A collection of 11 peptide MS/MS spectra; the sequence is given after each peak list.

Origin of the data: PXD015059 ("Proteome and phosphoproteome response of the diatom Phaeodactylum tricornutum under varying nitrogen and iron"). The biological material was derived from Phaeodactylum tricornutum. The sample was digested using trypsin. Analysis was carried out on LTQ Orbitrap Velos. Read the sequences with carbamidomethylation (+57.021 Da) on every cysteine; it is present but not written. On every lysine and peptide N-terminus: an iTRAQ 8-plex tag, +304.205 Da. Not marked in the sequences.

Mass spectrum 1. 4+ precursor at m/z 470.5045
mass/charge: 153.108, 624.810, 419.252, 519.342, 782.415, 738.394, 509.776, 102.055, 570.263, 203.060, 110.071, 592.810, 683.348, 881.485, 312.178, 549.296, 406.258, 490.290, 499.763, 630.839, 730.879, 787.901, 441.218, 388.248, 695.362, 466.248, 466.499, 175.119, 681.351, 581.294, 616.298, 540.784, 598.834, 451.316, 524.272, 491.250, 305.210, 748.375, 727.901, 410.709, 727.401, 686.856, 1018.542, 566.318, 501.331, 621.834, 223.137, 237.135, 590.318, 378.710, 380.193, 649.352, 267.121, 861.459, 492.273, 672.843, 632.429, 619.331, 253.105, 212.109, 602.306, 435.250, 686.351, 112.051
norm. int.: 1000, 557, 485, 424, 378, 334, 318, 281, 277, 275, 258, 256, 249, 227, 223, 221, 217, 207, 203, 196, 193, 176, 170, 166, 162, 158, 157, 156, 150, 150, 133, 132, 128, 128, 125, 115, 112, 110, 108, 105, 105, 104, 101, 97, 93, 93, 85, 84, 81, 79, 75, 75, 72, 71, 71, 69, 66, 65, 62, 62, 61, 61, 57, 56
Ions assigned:
102.055,imm(E)
110.071,imm(H)
175.119,y(1)
212.109,y(3)-H2O^2+
237.135,int HV
305.210,whole tag
312.178,y(2)
380.193,int EIH
419.252,b(1)
441.218,y(3)
466.248,precursor-NH3^4+
466.499,precursor-NH3^4+ iso1
490.290,b(2)
491.250,b(6)-NH3^2+
499.763,b(6)^2+
509.776,y(8)^2+
540.784,b(7)-NH3^2+
549.296,b(7)^2+
566.318,y(9)^2+
570.263,y(4)
590.318,b(8)-NH3^2+
598.834,b(8)^2+
602.306,b(3)-NH3
619.331,b(3)
621.834,y(10)-H2O^2+
630.839,y(10)^2+
683.348,y(5)
686.351,y(11)-H2O^2+
695.362,y(11)^2+
730.879,y(12)^2+
748.375,b(4)
782.415,y(6)
861.459,b(5)
881.485,y(7)
1018.542,y(8)
Best hit: NAEEIHVVIEEHR - 0.99
Intensity explained: 53%
Measured neutral mass: 1877.989 Da

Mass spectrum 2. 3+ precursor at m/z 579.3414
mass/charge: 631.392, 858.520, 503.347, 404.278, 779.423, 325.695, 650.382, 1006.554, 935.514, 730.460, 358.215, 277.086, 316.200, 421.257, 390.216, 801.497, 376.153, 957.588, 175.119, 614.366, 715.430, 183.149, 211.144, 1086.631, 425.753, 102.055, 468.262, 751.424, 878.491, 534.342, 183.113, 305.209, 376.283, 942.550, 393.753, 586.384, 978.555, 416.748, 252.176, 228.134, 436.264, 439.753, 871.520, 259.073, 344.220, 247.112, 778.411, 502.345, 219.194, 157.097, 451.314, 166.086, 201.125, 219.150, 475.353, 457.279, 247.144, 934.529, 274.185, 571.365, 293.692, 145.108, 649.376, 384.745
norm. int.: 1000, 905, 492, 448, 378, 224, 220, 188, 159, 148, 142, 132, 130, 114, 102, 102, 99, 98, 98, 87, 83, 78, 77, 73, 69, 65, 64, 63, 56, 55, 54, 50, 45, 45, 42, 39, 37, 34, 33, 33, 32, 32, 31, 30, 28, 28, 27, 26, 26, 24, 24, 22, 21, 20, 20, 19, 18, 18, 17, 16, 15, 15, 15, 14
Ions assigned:
102.055,imm(E)
157.097,int VG
175.119,y(1)
183.149,int PI-CO
211.144,int PI
219.150,int FV-CO
228.134,int VGA
247.112,int VM[Oxidation]
247.144,int FV
259.073,int M[Oxidation]E-H2O
274.185,y(2)
277.086,int M[Oxidation]E
316.200,y(5)^2+
358.215,int PIF
376.153,int VM[Oxidation]E
376.283,a(1)
404.278,b(1)
421.257,y(3)
457.279,int VPIF
475.353,a(2)
503.347,b(2)
534.342,y(4)
586.384,b(3)-CH4SO
614.366,y(5)-NH3
631.392,y(5)
650.382,b(3)
715.430,b(4)-CH4SO
730.460,y(6)
779.423,b(4)
801.497,y(7)
858.520,y(8)
871.520,b(6)-CH4SO
878.491,b(5)
935.514,b(6)
942.550,b(7)-CH4SO
957.588,y(9)
978.555,a(7)
1006.554,b(7)
1086.631,y(10)
Best hit: VVM[Oxidation]EVGAVPIFVR - 0.99
Intensity explained: 85%
Measured neutral mass: 1735.002 Da

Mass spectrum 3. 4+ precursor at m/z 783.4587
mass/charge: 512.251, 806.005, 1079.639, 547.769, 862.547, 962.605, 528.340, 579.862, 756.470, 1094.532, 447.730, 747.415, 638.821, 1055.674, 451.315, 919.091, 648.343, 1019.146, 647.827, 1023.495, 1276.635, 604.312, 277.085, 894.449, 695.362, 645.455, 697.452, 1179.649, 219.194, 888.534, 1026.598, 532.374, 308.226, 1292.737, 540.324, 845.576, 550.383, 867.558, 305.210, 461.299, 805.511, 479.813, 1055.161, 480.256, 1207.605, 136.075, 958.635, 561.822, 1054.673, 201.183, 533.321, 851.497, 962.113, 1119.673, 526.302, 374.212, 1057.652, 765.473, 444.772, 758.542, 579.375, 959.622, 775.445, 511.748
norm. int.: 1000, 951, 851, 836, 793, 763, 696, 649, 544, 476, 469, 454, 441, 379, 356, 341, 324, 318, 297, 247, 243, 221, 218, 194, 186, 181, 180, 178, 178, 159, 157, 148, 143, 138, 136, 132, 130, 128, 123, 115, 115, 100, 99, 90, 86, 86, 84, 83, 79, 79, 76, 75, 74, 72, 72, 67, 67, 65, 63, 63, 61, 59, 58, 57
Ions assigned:
277.085,int M[Oxidation]E
305.210,whole tag
451.315,y(1)
532.374,y(2)-H2O
533.321,b(2)
540.324,y(7)^2+
550.383,y(2)
645.455,int LVK
648.343,b(3)
697.452,y(3)
747.415,b(4)
756.470,y(8)^2+
758.542,int LLVK
806.005,y(9)^2+
862.547,y(10)^2+
867.558,y(5)
894.449,b(5)
919.091,y(11)^2+
962.605,y(12)^2+
1019.146,y(13)^2+
1023.495,b(6)
1026.598,b(13)^2+
1054.673,y(14)^2+
1079.639,y(7)
1094.532,b(7)
1207.605,b(8)
1276.635,b(9)-H2O
Best hit: DLDVM[Oxidation]EALSLLVKPDGIFVK - 0.99
Intensity explained: 53%
Measured neutral mass: 3129.806 Da

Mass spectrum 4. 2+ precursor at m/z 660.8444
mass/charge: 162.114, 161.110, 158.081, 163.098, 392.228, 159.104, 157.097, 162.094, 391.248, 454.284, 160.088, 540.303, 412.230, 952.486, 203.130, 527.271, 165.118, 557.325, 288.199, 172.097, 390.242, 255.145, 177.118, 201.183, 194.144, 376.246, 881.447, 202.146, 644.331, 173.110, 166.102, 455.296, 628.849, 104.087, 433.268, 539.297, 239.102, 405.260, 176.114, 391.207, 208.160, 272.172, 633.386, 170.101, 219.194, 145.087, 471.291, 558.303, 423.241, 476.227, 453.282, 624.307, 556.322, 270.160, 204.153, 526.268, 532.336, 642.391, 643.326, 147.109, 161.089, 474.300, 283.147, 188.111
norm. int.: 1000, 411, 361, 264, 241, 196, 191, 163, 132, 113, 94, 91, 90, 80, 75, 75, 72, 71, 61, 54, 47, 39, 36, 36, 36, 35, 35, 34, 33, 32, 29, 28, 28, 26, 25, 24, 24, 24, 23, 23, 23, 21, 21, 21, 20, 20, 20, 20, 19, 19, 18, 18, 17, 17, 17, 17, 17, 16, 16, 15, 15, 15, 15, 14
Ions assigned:
255.145,y(2)-NH3
272.172,y(2)
376.246,b(1)
412.230,y(4)-CH4SO
433.268,b(2)
476.227,y(4)
532.336,b(3)
624.307,y(6)-CH4SO
628.849,precursor-CH4SO^2+
633.386,b(4)
881.447,y(9)-CH4SO
Best hit: AGVTPDGM[Oxidation]PR - 0.90
Intensity explained: 7%
Measured neutral mass: 1319.674 Da

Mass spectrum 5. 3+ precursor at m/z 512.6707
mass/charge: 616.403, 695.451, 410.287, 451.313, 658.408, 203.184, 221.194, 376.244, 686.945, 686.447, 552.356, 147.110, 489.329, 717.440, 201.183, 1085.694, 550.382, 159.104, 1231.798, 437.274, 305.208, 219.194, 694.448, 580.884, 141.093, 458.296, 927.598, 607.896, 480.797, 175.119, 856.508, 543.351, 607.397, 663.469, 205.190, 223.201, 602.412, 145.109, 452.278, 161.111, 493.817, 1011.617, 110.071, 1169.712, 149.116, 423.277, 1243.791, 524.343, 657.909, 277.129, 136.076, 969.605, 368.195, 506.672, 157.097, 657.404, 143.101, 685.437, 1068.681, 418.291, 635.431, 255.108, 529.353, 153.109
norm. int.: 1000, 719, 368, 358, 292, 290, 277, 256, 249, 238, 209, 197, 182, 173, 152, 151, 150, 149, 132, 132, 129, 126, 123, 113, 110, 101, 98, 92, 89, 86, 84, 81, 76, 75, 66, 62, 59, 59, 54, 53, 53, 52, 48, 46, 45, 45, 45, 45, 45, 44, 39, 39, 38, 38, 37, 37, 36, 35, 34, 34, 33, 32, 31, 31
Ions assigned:
305.208,whole tag
376.244,b(1)
410.287,y(4)^2+
437.274,b(5)^2+
451.313,y(1)
489.329,b(2)
493.817,b(6)^2+
506.672,precursor-H2O^3+
524.343,y(6)^2+
543.351,b(7)^2+
550.382,y(2)
580.884,y(7)^2+
602.412,b(3)
663.469,y(3)
717.440,b(4)
856.508,b(5)-NH3
969.605,b(6)-NH3
1068.681,b(7)-NH3
1085.694,b(7)
Best hit: AILDRLVK - 0.99
Intensity explained: 30%
Measured neutral mass: 1534.990 Da

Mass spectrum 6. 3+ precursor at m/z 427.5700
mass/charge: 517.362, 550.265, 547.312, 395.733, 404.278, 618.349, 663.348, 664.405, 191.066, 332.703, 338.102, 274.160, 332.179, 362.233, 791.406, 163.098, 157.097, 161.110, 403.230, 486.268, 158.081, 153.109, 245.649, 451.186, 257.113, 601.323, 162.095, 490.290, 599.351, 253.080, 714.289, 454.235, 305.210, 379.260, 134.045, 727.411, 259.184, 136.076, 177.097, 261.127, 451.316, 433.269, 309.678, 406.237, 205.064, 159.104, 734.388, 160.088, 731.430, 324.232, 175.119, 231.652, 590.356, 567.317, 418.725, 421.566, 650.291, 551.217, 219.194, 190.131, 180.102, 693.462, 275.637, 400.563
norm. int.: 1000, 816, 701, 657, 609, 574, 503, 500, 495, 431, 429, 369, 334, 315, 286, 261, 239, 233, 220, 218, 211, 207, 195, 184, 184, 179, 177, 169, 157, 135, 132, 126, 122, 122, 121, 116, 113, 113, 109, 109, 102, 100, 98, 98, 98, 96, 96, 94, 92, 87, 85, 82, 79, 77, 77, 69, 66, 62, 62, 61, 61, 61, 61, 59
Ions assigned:
175.119,y(1)
275.637,y(4)^2+
305.210,whole tag
332.179,y(5)^2+
362.233,b(1)
403.230,y(3)
406.237,precursor-CH4SO^3+
421.566,precursor-H2O^3+
486.268,y(4)-CH4SO
490.290,b(2)
547.312,b(3)
550.265,y(4)
590.356,a(4)
599.351,y(5)-CH4SO
601.323,b(4)-NH3
618.349,b(4)
663.348,y(5)
727.411,y(7)-CH4SO
731.430,b(5)
734.388,y(6)
791.406,y(7)
Best hit: GQGAIM[Oxidation]EVR - 0.99
Intensity explained: 38%
Measured neutral mass: 1279.688 Da

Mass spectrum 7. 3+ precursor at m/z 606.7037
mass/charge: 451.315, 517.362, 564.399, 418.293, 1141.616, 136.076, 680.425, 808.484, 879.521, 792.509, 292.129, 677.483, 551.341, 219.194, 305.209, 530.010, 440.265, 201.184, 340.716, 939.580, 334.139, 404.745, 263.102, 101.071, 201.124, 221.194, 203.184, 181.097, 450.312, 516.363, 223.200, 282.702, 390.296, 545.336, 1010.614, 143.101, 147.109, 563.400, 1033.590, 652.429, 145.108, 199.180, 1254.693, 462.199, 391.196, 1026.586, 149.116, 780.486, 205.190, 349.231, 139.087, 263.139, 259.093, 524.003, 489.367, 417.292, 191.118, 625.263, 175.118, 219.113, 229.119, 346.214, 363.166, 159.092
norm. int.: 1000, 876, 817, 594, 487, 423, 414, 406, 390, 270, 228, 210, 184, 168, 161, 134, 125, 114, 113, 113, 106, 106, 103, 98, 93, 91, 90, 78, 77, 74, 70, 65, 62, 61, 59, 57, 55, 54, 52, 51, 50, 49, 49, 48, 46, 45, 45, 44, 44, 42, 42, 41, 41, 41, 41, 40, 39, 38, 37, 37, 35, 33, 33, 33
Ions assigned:
101.071,imm(Q)
136.076,imm(Y)
191.118,int AF-CO
201.124,int DI-CO
219.113,int AF
229.119,int DI
263.102,int FD
263.139,int VY
282.702,y(2)^2+
292.129,int YQ
305.209,whole tag
334.139,int AFD
363.166,int YQA
390.296,a(1)
391.196,int VYQ
418.293,b(1)
451.315,y(1)
462.199,int QAFD
489.367,a(2)
517.362,b(2)
564.399,y(2)
652.429,a(3)
677.483,y(3)
680.425,b(3)
780.486,a(4)
792.509,y(4)
808.484,b(4)
879.521,b(5)
939.580,y(5)
1010.614,y(6)
1026.586,b(6)
1141.616,b(7)
1254.693,b(8)
Best hit: IVYQAFDIIK - 0.99
Intensity explained: 77%
Measured neutral mass: 1817.089 Da

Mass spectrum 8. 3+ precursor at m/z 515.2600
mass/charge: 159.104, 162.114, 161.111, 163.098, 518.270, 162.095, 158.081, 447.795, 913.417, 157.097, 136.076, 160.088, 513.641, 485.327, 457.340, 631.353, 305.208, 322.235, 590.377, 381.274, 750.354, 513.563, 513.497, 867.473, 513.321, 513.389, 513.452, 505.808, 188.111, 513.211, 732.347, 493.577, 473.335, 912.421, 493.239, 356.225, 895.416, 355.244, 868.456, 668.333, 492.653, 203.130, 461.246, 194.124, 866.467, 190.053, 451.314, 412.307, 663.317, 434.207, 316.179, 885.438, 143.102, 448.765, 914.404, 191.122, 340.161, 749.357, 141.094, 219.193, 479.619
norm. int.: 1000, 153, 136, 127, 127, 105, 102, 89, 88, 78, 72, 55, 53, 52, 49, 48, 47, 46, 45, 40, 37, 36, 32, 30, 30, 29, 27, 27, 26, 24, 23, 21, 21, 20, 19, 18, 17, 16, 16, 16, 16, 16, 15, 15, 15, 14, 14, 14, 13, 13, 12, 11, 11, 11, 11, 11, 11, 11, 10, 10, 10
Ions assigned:
136.076,imm(Y)
316.179,y(6)^2+
461.246,y(4)
518.270,y(5)
631.353,y(6)
663.317,b(4)
732.347,b(5)-H2O
750.354,b(5)
895.416,b(6)-H2O
913.417,b(6)
Best hit: GEGDSYIGGTQR - 0.90
Intensity explained: 14%
Measured neutral mass: 1542.758 Da

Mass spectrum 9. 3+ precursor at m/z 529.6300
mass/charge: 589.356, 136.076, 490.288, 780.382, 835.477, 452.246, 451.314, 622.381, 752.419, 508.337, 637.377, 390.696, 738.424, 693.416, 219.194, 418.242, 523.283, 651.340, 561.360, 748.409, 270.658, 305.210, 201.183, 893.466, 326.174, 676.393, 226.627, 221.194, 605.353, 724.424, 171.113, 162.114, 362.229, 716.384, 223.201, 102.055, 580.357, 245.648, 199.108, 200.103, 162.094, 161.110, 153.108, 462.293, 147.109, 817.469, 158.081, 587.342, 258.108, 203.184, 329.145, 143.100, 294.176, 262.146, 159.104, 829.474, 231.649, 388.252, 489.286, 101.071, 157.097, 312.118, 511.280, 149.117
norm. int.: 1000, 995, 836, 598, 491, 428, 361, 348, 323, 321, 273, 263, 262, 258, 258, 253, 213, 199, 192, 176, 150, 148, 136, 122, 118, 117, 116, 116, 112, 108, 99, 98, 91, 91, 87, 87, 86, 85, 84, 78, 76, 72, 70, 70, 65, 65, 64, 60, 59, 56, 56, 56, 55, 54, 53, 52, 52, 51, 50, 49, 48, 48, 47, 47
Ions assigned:
101.071,imm(Q)
102.055,imm(E)
136.076,imm(Y)
171.113,int PT-CO
199.108,int PT
305.210,whole tag
362.229,b(1)
418.242,y(5)^2+
451.314,y(1)
462.293,a(2)
490.288,b(2)
561.360,a(3)
580.357,y(2)
589.356,b(3)
637.377,y(3)
724.424,a(4)
738.424,y(4)
752.419,b(4)
817.469,y(5)-H2O
835.477,y(5)
Best hit: GQVYPTGEK - 0.90
Intensity explained: 51%
Measured neutral mass: 1585.868 Da

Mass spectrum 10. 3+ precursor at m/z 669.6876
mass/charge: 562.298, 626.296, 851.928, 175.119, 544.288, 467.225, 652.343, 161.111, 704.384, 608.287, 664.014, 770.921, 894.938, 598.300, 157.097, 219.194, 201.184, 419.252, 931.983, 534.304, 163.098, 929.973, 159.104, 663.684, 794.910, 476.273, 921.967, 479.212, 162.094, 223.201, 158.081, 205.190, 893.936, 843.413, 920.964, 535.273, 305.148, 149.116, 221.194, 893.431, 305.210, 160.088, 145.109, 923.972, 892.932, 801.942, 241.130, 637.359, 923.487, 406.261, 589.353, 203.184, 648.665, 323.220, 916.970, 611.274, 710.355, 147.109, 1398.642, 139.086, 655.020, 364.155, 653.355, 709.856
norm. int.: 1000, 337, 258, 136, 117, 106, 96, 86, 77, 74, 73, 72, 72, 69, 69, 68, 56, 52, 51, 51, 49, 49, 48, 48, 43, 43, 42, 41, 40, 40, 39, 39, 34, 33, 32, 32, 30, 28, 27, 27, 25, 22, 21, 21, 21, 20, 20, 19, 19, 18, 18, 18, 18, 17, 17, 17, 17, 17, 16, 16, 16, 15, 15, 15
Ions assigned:
175.119,y(1)
305.210,whole tag
419.252,b(1)
467.225,y(3)
476.273,b(2)
589.353,b(3)
652.343,y(8)^2+
663.684,precursor-H2O^3+
664.014,precursor-NH3^3+
704.384,b(4)
709.856,y(9)^2+
710.355,y(9)^2+ iso1
770.921,b(9)^2+
794.910,y(11)^2+
916.970,b(11)^2+
Best hit: NGIDTTKSDYER - 0.99
Intensity explained: 20%
Measured neutral mass: 2006.041 Da

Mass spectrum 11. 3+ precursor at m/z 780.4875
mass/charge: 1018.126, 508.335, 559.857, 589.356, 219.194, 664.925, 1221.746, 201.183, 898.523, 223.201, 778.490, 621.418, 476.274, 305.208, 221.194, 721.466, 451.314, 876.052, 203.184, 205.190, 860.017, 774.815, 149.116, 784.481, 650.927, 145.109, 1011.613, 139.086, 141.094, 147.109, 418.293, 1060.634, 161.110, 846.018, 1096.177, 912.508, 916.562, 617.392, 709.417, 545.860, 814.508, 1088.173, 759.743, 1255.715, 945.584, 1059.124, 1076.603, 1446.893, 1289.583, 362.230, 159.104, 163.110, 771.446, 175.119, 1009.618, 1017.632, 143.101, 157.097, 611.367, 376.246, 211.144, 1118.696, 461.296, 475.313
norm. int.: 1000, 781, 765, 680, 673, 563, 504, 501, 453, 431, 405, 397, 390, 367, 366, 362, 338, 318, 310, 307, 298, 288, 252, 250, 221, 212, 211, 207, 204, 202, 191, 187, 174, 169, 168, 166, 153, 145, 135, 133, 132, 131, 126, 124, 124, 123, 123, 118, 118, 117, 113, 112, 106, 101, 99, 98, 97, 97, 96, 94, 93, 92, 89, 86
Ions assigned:
211.144,int LP
305.208,whole tag
362.230,b(1)
451.314,y(1)
476.274,b(2)
508.335,y(2)
559.857,b(5)^2+
589.356,b(3)
621.418,y(3)
664.925,b(7)^2+
721.466,b(8)^2+
774.815,precursor-NH3^3+
778.490,b(9)^2+
784.481,y(4)
860.017,b(10)^2+
876.052,y(10)^2+
898.523,y(5)
916.562,b(11)^2+
1011.613,y(6)
1118.696,b(5)
1221.746,y(8)
Best hit: GNLPKPIINYIGK - 0.99
Intensity explained: 47%
Measured neutral mass: 2338.441 Da